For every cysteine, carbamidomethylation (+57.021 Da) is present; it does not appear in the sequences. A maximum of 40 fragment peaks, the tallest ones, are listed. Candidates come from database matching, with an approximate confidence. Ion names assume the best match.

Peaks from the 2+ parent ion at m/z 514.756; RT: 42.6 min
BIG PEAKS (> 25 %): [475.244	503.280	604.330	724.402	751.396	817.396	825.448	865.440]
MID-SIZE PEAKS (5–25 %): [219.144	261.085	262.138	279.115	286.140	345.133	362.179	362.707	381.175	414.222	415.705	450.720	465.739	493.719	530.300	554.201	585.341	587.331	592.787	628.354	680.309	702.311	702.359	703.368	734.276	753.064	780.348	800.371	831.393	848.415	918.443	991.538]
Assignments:
* 503.280 = y5
* 604.330 = y6
* 751.396 = y7
* 865.440 = y8
* 848.415 = y8-NH3
* 261.085 = b2-NH3
Putative peptide: YNFTDGALK (99%)
Chemical formula: C47H69N11O15 | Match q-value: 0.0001 | Order taken from the database: D5-K9

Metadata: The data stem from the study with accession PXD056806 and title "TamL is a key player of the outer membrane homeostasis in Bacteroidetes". Derived from Flavobacterium johnsoniae. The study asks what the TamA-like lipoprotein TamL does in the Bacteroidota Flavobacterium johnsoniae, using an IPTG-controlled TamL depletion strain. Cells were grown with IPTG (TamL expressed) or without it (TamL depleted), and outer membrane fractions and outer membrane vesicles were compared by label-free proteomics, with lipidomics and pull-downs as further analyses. Sample details: medium: CYE medium. Proteolysis was carried out with trypsin. The mass spectrometer was timsTOF Pro.